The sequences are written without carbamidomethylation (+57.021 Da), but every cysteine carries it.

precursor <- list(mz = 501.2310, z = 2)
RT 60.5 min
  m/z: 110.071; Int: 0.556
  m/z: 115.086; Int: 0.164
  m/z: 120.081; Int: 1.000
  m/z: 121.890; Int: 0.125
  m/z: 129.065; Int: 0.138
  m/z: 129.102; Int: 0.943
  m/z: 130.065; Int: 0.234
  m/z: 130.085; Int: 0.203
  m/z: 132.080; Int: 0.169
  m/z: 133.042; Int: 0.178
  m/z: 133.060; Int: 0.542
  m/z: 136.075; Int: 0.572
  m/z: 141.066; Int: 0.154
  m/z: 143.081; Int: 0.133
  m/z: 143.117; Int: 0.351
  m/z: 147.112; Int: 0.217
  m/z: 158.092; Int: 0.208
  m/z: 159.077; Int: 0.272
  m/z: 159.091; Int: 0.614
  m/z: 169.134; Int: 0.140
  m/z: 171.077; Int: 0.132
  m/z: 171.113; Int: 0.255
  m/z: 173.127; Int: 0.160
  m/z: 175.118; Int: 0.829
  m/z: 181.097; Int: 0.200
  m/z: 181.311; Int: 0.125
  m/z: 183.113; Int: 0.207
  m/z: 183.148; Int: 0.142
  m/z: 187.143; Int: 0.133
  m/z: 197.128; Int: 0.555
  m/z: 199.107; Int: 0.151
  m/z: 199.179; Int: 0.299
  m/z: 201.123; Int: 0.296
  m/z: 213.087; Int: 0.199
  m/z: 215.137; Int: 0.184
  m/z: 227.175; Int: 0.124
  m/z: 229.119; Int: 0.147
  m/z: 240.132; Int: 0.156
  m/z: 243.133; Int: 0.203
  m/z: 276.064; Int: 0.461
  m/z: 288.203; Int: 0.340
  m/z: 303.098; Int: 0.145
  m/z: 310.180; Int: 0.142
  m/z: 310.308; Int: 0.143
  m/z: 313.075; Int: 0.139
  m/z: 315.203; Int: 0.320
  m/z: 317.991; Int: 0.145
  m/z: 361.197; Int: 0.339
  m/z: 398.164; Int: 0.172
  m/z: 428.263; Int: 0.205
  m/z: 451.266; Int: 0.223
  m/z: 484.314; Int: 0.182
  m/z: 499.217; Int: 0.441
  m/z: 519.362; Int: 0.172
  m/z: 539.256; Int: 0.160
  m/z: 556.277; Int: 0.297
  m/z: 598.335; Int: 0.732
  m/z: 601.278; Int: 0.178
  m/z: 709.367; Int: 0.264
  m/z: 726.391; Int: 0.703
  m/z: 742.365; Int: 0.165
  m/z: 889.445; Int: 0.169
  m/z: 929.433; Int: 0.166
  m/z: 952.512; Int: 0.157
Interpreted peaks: F immonium at 120.081; C(cam) immonium at 133.042; Y immonium at 136.075; y_1-NH3 at 158.092; y_1 at 175.118; b_2 at 276.064; y_2 at 288.203; y_3 at 451.266; y_4 at 598.335; y_5-NH3 at 709.367; y_5 at 726.391
Call: DCQFYLR
Probability correct: 98%
Molecular formula: C44H64N12O13S
Theoretical neutral mass: 1000.4437 Da
Error: +3.8 ppm
Cleavages seen: 5 of 6
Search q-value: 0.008
Precursor neutral mass: 1000.447 Da
Order not fixed by the main ion series: D1-C2

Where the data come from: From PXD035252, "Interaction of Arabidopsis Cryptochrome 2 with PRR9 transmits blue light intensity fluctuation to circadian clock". Sample source (organism): Arabidopsis thaliana. Sample details: genotype: PRR9:PRR9-GFP transgenic; material: seedlings; treatment: blue light 40 µmol m-2 s-1; time: 5 h blue light from ZT0 (ZT5); medium: MS medium with 3% sucrose; extract: GFP-Trap immunoprecipitation of PRR9-GFP, on-bead trypsin digest. The protein sample was treated with trypsin for digestion. MS instrument: Orbitrap Fusion Lumos | fragmentation: HCD.